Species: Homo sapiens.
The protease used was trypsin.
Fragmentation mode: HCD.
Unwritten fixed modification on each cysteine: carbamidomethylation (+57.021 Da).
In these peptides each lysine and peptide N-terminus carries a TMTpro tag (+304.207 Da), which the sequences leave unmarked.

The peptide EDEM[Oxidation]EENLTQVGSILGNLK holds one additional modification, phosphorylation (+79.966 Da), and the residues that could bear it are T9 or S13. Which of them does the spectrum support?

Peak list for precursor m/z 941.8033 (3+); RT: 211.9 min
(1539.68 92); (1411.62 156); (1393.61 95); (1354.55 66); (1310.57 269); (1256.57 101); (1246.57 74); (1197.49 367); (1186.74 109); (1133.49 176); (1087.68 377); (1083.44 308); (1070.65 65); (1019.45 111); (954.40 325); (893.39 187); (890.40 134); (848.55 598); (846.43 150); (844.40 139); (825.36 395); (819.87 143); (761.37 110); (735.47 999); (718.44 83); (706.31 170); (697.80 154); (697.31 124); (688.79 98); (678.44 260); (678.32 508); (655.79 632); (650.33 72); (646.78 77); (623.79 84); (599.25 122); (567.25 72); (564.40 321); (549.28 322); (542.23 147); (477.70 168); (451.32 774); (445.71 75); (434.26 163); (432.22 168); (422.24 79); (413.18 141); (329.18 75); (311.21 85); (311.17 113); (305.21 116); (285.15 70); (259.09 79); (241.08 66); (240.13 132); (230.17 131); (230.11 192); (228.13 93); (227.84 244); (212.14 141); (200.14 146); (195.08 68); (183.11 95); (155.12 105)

The fragment evidence, b9 at 1411.62 and b10 at 1539.68, agrees with S13 but not with T9. The residue carrying it is S13: EDEM[Oxidation]EENLTQVGS[Phospho]ILGNLK.

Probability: 0.99
Annotated peaks: [(200.14, "NL-28 internal"), (228.13, "NL internal"), (230.11, "TQ internal"), (241.08, "EE-18 internal"), (259.09, "EE internal"), (285.15, "QVG internal"), (305.21, "whole tag"), (311.17, "NLT-18 internal"), (329.18, "NLT internal"), (434.26, "b1"), (451.32, "y1"), (549.28, "b2"), (564.40, "y2"), (650.33, "a3"), (678.32, "b3"), (678.44, "y3"), (718.44, "y4-17"), (735.47, "y4"), (761.37, "b4-64"), (825.36, "b4"), (848.55, "y5"), (890.40, "b5-64"), (954.40, "b5"), (1019.45, "b6-64"), (1083.44, "b6"), (1087.68, "y8-98"), (1133.49, "b7-64"), (1186.74, "y9-98"), (1197.49, "b7"), (1246.57, "b8-64"), (1310.57, "b8"), (1393.61, "b9-18"), (1411.62, "b9"), (1539.68, "b10")]